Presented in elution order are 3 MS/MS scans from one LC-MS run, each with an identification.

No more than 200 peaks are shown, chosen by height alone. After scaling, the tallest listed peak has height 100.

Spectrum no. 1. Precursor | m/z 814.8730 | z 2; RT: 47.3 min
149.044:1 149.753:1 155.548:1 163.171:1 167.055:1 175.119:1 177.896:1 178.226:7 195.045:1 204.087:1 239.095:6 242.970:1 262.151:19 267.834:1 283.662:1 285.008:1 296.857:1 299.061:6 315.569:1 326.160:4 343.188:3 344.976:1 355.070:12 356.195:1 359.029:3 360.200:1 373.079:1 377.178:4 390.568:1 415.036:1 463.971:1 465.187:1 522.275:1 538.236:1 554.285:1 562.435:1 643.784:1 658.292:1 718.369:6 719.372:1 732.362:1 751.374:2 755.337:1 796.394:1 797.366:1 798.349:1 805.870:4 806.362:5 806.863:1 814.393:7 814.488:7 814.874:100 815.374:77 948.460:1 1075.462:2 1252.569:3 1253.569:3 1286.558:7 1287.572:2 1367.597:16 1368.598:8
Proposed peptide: WRPNPGGPSTSDDSR (strong, 90%)
Formula: C67H101N23O25
Backbone bonds with an ion: 5 of 14
Taxon: Mus musculus
Fragment matches: y1 = 175.119, y2 = 262.151, b2-NH3 = 326.160, b2 = 343.188, y3 = 377.178, y11 2+ = 538.236, b4 = 554.285, y13 2+ = 643.784, precursor-H2O 2+ = 805.870, precursor-NH3 2+ = 806.362, precursor-NH3 2+ iso1 = 806.863, precursor 2+ = 814.874, precursor 2+ iso1 = 815.374, y11 = 1075.462, b12 = 1252.569, b12 iso1 = 1253.569, y13 = 1286.558, y13 iso1 = 1287.572, b13 = 1367.597, b13 iso1 = 1368.598

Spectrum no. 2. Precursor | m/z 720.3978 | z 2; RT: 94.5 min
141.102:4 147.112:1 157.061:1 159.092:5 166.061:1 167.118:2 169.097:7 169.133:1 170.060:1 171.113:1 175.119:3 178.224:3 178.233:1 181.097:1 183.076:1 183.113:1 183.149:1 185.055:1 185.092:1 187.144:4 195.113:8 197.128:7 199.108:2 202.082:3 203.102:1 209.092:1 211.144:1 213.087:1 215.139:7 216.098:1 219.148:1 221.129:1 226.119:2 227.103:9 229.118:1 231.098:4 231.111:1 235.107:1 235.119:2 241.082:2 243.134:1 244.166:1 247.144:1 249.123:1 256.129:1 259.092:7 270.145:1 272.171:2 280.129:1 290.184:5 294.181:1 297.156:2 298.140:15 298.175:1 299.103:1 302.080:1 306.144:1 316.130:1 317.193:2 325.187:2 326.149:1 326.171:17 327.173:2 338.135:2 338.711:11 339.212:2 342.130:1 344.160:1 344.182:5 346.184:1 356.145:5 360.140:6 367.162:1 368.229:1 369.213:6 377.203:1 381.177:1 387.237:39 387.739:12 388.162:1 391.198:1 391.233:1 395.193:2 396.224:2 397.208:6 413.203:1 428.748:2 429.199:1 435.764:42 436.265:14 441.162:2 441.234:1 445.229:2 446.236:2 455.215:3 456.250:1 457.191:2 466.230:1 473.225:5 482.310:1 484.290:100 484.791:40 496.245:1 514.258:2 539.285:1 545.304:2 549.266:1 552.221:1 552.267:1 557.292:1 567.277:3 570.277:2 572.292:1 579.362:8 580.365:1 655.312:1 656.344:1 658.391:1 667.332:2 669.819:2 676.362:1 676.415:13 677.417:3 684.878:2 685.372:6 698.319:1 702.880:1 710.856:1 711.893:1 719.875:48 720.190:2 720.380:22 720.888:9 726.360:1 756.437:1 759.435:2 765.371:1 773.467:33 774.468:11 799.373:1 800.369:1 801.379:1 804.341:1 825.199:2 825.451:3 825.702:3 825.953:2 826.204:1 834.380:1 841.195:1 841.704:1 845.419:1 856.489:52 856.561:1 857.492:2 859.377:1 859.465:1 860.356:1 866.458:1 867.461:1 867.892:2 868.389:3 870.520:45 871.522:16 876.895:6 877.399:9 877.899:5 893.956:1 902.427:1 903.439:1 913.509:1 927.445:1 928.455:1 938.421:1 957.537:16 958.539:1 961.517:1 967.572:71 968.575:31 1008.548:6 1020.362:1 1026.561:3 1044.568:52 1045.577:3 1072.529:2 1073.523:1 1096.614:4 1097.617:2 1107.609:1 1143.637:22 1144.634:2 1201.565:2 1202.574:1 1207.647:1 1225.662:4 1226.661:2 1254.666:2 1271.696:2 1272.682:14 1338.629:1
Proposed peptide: LTEEPPPPPPLPR (very strong, 99%)
Formula: C67H106N16O19
Backbone bonds with an ion: 10 of 12
Taxon: Mus musculus
Fragment matches: int. PP-CO = 167.118, y1 = 175.119, int. PL-CO = 183.149, a2 = 187.144, int. PP = 195.113, b2-H2O = 197.128, int. EP-CO = 199.108, int. TE-CO = 203.102, int. EP-H2O = 209.092, int. PL = 211.144, int. TE-H2O = 213.087, b2 = 215.139, int. EP = 227.103, int. TE = 231.098, int. EE-H2O = 241.082, int. EE = 259.092, y2 = 272.171, b3-H2O = 326.171, b3-H2O iso1 = 327.173, int. EEP-H2O = 338.135, y6 2+ = 338.711, y6 2+ iso1 = 339.212, int. TEE-H2O = 342.130, b3 = 344.182, int. EEP = 356.145, int. TEE = 360.140, y3-NH3 = 368.229, y7 2+ = 387.237, y7 2+ iso1 = 387.739, y8 2+ = 435.764, y8 2+ iso1 = 436.265, a4 = 445.229, b4-H2O = 455.215, int. TEEP = 457.191, b4 = 473.225, y4 = 482.310, y9 2+ = 484.290, y9 2+ iso1 = 484.791, b5-H2O = 552.267, b5 = 570.277, y5 = 579.362, y5 iso1 = 580.365, b6 = 667.332, y6 = 676.415, y6 iso1 = 677.417, y7-NH3 = 756.437, y7 = 773.467, y7 iso1 = 774.468, y8 = 870.520, y8 iso1 = 871.522, y9 = 967.572, y9 iso1 = 968.575, y10 = 1096.614, y10 iso1 = 1097.617, y11-H2O = 1207.647, y11 = 1225.662, y11 iso1 = 1226.661

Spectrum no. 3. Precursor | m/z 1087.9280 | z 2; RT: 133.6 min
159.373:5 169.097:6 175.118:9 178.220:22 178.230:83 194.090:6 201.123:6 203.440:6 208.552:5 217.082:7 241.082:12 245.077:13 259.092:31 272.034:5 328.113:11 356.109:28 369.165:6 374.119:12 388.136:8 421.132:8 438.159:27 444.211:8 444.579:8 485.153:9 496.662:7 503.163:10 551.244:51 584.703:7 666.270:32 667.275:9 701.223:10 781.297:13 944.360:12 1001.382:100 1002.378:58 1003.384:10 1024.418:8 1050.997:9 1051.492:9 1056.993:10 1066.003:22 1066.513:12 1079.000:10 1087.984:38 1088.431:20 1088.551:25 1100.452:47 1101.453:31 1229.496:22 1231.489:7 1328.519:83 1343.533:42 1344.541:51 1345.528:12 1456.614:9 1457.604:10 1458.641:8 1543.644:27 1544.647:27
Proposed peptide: EDEEESLNEVGYDDIGGC[+45.9877]R (very strong, 99%)
Formula: C86H131N23O39S2
Backbone bonds with an ion: 15 of 18
Taxon: Mus musculus
Fragment matches: y1 = 175.118, int. SL = 201.123, a2 = 217.082, int. EE-H2O = 241.082, b2 = 245.077, int. EE = 259.092, b3-H2O = 356.109, b3 = 374.119, int. EEE = 388.136, y4-NH3 = 421.132, y4 = 438.159, int. ESLN = 444.211, b4-H2O = 485.153, b4 = 503.163, y5 = 551.244, y6 = 666.270, y6 iso1 = 667.275, b6-H2O = 701.223, y7 = 781.297, y8 = 944.360, y9 = 1001.382, y9 iso1 = 1002.378, y9 iso2 = 1003.384, y10 = 1100.452, y10 iso1 = 1101.453, y11 = 1229.496, b11 = 1231.489, y12 = 1343.533, y12 iso1 = 1344.541, y13 = 1456.614, y14 = 1543.644, y14 iso1 = 1544.647

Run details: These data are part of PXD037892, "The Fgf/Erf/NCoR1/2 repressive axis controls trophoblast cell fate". This one is from Mus musculus. The study asks how Fgf/Erk signalling inhibition in mouse trophoblast stem cells turns the repressor Erf into a partner of the NCoR1/2 co-repressor complex to drive differentiation. Flag-tagged Erf or Tbl1x was pulled down from nuclear extracts of PD0325901-treated cells and interactors were identified by mass spectrometry. These two runs are Tbl1x-3xFlag pull-downs after PD treatment. Recorded for this sample: strain: TSGFP trophoblast stem cell line; material: trophoblast stem cells; genotype: Tbl1x-3xFlag overexpression; treatment: PD0325901; dose: 3 µM; extract: anti-FLAG co-immunoprecipitation of nuclear extract, on-bead digest; method: Orbitrap Fusion Lumos. The digestion used trypsin. How were the ions fragmented? By HCD.